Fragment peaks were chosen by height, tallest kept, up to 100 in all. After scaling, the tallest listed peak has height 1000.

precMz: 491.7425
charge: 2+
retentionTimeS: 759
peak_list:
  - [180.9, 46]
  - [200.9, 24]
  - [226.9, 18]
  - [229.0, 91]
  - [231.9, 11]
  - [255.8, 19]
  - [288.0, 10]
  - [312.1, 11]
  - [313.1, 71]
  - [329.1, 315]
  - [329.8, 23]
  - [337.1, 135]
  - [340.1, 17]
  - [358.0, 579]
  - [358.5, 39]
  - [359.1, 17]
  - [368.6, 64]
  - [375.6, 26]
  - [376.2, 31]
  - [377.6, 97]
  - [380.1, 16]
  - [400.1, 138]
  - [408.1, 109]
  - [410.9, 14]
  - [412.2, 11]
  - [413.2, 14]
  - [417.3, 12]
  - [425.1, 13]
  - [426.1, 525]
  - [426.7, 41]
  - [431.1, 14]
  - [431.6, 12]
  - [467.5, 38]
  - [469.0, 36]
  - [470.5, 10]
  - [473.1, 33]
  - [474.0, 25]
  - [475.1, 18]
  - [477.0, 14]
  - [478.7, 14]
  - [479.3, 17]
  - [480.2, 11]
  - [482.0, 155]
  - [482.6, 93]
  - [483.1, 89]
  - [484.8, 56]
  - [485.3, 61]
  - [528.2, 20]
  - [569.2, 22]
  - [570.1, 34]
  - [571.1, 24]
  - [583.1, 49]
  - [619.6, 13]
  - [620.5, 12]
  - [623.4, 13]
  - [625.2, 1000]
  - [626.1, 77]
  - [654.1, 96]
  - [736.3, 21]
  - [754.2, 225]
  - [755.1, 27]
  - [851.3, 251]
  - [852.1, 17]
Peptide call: MPEAGPAPGR (fair)
Measured neutral mass: 981.470 Da
Ions assigned: {"a2": 200.9, "b2": 229.0, "y7^2": 313.1, "y3": 329.1, "b3": 358.0, "y8-H2O^2": 368.6, "y8^2": 377.6, "y4": 400.1, "y9^2": 426.1, "precursor-H2O^2": 482.6, "b6": 583.1, "y7": 625.2, "y7 13C": 626.1, "b7": 654.1, "y8-H2O": 736.3, "y8": 754.2, "y8 13C": 755.1, "y9": 851.3, "y9 13C": 852.1}

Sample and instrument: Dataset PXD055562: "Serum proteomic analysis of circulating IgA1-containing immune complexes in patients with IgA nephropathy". Source species: Homo sapiens. The protease used was trypsin. Measurements were performed with LTQ Orbitrap Velos as the instrument. Fragment masses are of low resolution, good to about 0.5 m/z.